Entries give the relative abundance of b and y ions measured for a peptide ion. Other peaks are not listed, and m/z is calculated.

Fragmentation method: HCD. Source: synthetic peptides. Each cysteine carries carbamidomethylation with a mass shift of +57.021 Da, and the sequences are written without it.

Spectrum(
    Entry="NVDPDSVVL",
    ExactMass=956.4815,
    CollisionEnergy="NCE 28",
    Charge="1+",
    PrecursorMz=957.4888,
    masses=np.array([214.119,329.146,426.198,541.225,628.257,629.350,727.326,744.377,826.394]),
    heights=np.array([190,190,20,40,320,460,999,60,360]),
    ion=["b2","b3","b4","b5","b6","y6","b7","y7","b8"]
)

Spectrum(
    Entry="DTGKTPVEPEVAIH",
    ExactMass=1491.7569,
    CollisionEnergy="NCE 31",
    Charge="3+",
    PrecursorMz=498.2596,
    masses=np.array([156.077,217.082,269.161,300.653,333.184,340.198,402.198,414.709,439.266,495.766,503.246,546.290,568.309,600.299,638.848,665.362,699.367,794.404,828.410,990.525]),
    heights=np.array([420,190,180,150,999,190,70,10,240,60,220,20,190,110,60,609,260,50,110,50]),
    ion=["y1","b2","y2","b6^2+","y6^2+","y3","b4","b8^2+","y4","y9^2+","b5","y10^2+","y5","b6","y12^2+","y6","b7","y7","b8","y9"]
)

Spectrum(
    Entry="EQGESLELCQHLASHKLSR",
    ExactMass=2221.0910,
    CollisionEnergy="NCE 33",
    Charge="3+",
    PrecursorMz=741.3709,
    masses=np.array([175.119,258.108,262.151,375.235,503.330,524.804,640.389,668.849,725.391,727.421,789.912,798.458,846.454,889.970,911.542,954.491,983.002,1048.601,1176.660,1336.690]),
    heights=np.array([280,240,230,290,160,240,200,589,679,470,769,749,569,999,619,190,899,460,180,190]),
    ion=["y1","b2","y2","y3","y4","y9^2+","y5","y11^2+","y12^2+","y6","y13^2+","y7","y14^2+","y15^2+","y8","y16^2+","y17^2+","y9","y10","y11"]
)

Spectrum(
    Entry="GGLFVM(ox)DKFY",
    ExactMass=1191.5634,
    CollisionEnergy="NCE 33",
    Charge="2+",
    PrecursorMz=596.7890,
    masses=np.array([115.050,182.081,228.134,329.150,375.203,409.691,457.245,483.225,539.768,572.271,621.307,719.307,736.333,818.375,864.428,965.444,1011.497]),
    heights=np.array([40,759,999,270,290,120,230,200,20,280,90,939,80,799,110,430,200]),
    ion=["b2","y1","b3","y2","b4","y6^2+","y3","y7^2+","y8^2+","y4","b6","y5","b7","y6","b8","y7","b9"]
)

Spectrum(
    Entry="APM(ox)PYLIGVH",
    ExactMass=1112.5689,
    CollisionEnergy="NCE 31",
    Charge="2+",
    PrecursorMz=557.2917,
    masses=np.array([156.077,169.097,312.167,316.133,399.729,425.251,473.247,521.773,538.335,701.398,798.451,945.486]),
    heights=np.array([799,120,310,80,120,180,130,390,200,110,999,80]),
    ion=["y1","b2","y3","b3","y7^2+","y4","y8^2+","y9^2+","y5","y6","y7","y8"]
)